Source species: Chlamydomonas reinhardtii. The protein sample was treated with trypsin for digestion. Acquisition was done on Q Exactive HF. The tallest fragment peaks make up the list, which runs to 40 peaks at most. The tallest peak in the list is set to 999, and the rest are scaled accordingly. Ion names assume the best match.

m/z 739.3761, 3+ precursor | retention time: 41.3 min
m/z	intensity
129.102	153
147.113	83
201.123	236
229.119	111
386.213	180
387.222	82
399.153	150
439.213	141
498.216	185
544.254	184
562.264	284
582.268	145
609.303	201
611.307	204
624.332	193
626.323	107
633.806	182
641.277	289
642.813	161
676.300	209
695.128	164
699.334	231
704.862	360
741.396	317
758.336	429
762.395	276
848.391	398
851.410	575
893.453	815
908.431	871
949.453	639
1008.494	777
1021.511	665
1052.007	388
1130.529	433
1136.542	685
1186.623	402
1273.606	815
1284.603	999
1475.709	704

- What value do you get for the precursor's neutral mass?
  Multiplying (m/z − 1.00728) by 3 gives a neutral mass of 2215.106 Da.

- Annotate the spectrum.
  y1 +K = 147.113, y3 +YE = 439.213, y5 +SD = 641.277, y7 +PL = 851.410, y8 +G = 908.431, y9 +L = 1021.511, y10 +D = 1136.542, y11 +H = 1273.606, y16++ = 893.453, y18++ +TE = 1008.494, y19++ +S = 1052.007, b2 +LS = 201.123, y1-H2O = 129.102, y17-NH3++ = 949.453, internal-DL = 229.119

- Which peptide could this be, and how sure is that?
  LSTEGVDKIHDLGPLSDYEK - 99%

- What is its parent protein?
  Malate dehydrogenase, mitochondrial (Q42686), residues 330 to 349; number of other genes with the same peptide: 1.

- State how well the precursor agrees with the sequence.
  The theoretical m/z is 739.3742, which gives an error of +2.5 ppm.

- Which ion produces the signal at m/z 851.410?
  m/z 851.410 is identified as y7, representing the last 7 residues (PLSDYEK), charge 1+.

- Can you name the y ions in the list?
  y1, y3, y5, y7, y8, y9, y10, y11, y16, y18 and y19.